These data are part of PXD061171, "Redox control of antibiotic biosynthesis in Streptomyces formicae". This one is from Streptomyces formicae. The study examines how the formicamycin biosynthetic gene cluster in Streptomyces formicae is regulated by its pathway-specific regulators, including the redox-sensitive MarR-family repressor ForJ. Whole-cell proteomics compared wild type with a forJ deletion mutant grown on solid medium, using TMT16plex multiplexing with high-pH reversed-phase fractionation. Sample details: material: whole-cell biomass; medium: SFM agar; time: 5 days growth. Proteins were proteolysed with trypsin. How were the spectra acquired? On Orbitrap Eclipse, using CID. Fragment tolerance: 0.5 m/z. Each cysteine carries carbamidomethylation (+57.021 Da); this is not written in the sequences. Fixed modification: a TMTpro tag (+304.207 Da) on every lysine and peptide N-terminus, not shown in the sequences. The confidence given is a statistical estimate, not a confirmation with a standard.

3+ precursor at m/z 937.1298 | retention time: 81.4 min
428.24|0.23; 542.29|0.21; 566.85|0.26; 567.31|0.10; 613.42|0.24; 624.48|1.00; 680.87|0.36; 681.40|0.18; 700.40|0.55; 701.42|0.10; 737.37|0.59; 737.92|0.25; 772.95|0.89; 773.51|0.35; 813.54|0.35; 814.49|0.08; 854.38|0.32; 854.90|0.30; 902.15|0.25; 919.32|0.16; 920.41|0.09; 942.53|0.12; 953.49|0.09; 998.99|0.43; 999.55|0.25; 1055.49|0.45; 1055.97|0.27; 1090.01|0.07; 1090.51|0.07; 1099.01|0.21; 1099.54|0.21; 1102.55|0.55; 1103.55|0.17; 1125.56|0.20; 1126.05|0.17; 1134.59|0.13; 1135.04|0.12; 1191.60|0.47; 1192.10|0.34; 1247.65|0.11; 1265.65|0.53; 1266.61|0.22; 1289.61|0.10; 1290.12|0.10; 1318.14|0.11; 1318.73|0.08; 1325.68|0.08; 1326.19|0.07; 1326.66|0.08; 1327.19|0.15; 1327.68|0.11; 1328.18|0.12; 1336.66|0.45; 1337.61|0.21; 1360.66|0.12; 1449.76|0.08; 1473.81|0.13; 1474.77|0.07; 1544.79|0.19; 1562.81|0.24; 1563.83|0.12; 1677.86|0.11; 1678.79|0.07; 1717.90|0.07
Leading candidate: RYETYDDLLAYCELSANPVGR
How sure: 0.99
Chemical formula: C117[13C]7H190N30[15N]2O40S
Monoisotopic mass: 2808.3713 Da
Precursor error: -1.3 ppm
Explained intensity: 73%
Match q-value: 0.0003
From protein: Phytoene synthase (KY5_7133, A0A291QKC6)
Position in protein: 132-152
Species: Streptomyces formicae
Order not fixed by the main ion series: R1-D6, P18-V19
Labelled peaks: 624.48 -> b2 or b7++ | 772.95 -> b10++ | 737.37 -> b9++ | 700.40 -> y7 | 1102.55 -> y10 | 1265.65 -> y11 | 1191.60 -> b17++ | 1336.66 -> y12 | 1055.49 -> b14++ | 998.99 -> b13++ | 680.87 -> b8++ | 813.54 -> y8 | 854.90 -> b11++ | 566.85 -> b6++ | 1562.81 -> y14 | 613.42 -> y6 | 428.24 -> y4 | 1266.61 -> y11 M+1 | 1337.61 -> y12 M+1 | 1099.01 -> b15++ | 542.29 -> y5 | 1125.56 -> b16-H2O++ | 1544.79 -> b10 | 1103.55 -> y10 M+1 | 1473.81 -> b9 | 1134.59 -> b16++ | 942.53 -> y9 | 1360.66 -> b8 | 1563.83 -> y14 M+1 | 1318.14 -> b20++ | 1677.86 -> y15 | 1247.65 -> b7 | 701.42 -> y7 M+1 | 1289.61 -> b19++ | 814.49 -> y8 M+1 | 1449.76 -> y13 | 1090.01 -> b15-H2O++ | 1474.77 -> b9 M+1 | 1678.79 -> y15 M+1